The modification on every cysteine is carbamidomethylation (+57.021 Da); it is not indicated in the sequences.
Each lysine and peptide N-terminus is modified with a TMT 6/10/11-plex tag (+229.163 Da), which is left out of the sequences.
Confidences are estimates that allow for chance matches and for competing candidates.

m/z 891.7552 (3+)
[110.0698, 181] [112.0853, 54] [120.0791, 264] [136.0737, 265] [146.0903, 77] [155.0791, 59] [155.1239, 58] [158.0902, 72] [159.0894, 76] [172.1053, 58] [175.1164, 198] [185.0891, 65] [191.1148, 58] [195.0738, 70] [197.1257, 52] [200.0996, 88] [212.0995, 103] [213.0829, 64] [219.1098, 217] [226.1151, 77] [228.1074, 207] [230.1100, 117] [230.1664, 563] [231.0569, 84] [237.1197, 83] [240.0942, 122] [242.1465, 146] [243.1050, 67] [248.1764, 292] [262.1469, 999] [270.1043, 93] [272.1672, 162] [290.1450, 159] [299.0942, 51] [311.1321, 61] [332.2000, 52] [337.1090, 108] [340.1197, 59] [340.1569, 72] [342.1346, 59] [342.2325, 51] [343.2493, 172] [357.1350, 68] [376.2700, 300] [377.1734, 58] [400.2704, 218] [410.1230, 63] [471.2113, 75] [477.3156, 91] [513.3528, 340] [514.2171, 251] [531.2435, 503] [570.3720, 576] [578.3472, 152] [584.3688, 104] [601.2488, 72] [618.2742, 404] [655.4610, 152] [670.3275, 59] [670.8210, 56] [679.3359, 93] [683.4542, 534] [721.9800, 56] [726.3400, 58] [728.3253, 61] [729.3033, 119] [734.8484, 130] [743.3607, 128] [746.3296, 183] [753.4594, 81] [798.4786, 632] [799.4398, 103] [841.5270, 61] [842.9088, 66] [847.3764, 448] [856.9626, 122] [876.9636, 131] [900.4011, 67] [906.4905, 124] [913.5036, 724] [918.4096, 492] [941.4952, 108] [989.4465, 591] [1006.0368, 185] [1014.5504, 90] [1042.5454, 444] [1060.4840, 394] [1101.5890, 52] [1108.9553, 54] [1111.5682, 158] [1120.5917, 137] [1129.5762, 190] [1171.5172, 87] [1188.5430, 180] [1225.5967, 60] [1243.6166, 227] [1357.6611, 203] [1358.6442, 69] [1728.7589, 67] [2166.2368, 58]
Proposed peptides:
* LGLGLDDESNNQQAAATQSPGDSR	high
Modified residues: only the fixed ones | Chemical formula: C105[13C]4H178N33[15N]O44 | Share of listed intensity explained: 66% | Cleavages seen: 22 of 23 | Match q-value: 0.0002 | Taxon: Mus musculus
Fragment matches:
262.1469,y2
913.5036,b7
798.4786,b6
989.4465,y10
570.3720,b4
230.1664,whole tag
683.4542,b5
531.2435,y5
918.4096,y9
847.3764,y8
1042.5454,b8
618.2742,y6
1060.4840,y11
513.3528,b3
514.2171,y5-NH3
1243.6166,b10
400.2704,b2
1357.6611,b11
175.1164,y1
1129.5762,b9
746.3296,y7
1188.5430,y12
343.2493,b1
1111.5682,b9-H2O
655.4610,a5
729.3033,y7-NH3
230.1100,TQ internal
212.0995,TQ-H2O internal
270.1043,PGD internal
1014.5504,a8
200.0996,QA internal
1171.5172,y12-NH3
231.0569,DD internal
601.2488,y6-NH3
158.0902,y1-NH3
357.1350,SPGD internal
243.1050,NQ internal
900.4011,y9-H2O
185.0891,SP internal
728.3253,y7-H2O
1225.5967,b10-H2O
155.0791,PG internal
172.1053,QA-CO internal
377.1734,y3
112.0853,imm(R-NH3)

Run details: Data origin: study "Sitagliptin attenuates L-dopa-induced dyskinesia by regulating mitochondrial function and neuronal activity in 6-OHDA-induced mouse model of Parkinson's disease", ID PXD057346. organism=Mus musculus. The sample: run type: fraction series; material: striatum; mixed conditions: vehicle + L-dopa and sitagliptin + L-dopa; fraction: fraction 07. Digested with trypsin. Instrument: Orbitrap Exploris 240; fragmentation: HCD.